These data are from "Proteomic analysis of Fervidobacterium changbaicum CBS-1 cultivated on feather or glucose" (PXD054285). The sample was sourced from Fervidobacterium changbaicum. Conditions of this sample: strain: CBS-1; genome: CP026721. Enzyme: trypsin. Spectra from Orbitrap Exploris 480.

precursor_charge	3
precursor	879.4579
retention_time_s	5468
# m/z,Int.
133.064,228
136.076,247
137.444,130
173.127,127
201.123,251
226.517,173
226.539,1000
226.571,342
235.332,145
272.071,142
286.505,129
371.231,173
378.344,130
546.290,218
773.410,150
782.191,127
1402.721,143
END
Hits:
1. SLVAVVGFVDKDGDIYNAAGVLNDGK (prob. 60%)
Assigned peaks: 136.08: Y immonium, 173.13: a2, 201.12: b2, 371.23: b4, 546.29: y5, 773.41: y8, 1402.72: b14